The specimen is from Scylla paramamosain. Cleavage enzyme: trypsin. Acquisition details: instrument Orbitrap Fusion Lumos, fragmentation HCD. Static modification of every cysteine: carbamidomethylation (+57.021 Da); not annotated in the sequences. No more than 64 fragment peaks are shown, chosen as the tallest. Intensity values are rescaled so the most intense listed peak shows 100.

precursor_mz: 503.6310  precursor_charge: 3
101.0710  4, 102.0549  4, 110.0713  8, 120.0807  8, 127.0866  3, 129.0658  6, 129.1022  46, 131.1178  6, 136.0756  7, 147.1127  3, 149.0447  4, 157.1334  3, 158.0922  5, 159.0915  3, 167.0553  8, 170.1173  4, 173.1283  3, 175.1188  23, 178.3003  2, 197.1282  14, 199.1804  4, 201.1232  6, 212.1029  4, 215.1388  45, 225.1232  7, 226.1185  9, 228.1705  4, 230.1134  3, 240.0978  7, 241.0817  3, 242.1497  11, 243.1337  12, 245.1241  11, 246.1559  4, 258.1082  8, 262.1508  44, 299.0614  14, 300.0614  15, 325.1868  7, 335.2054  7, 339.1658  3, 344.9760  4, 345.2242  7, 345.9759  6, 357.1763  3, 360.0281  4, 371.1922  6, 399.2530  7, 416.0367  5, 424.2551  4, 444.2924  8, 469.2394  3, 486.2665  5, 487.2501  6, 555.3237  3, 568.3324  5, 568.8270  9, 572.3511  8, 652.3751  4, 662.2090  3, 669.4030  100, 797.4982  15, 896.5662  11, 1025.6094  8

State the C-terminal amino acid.
Arginine, R.

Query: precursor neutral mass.
A neutral mass of 1507.871 Da follows from (m/z − 1.00728) × 3.

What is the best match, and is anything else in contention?
EILQEVKPQVVAR (almost certain)

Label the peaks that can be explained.
Q immonium at 101.0710, a1 at 102.0549, y1-NH3 at 158.0922, y1 at 175.1188, a2 at 215.1388, b2-H2O at 225.1232, internal PQ at 226.1185, internal VK at 228.1705, internal QE-CO at 230.1134, internal QE-H2O at 240.0978, internal LQ at 242.1497, b2 at 243.1337, y2 at 246.1559, internal QE at 258.1082, internal PQV at 325.1868, y6++ at 335.2054, internal QEV-H2O at 339.1658, y3 at 345.2242, internal QEV at 357.1763, internal LQE at 371.1922, y7++ at 399.2530, internal PQVV at 424.2551, y4 at 444.2924, y5-NH3 at 555.3237, y10-H2O++ at 568.3324, y10-NH3++ at 568.8270, y5 at 572.3511, y6-NH3 at 652.3751, y6 at 669.4030, y7 at 797.4982, y8 at 896.5662, y9 at 1025.6094

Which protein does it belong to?
Juvenile hormone binding protein 2 (JHBP2, A0A856NVJ5), residues 213 to 225.

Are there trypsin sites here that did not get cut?
No site was missed.

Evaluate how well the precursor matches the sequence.
By calculation the m/z is 503.6314, which means an error of -0.7 ppm.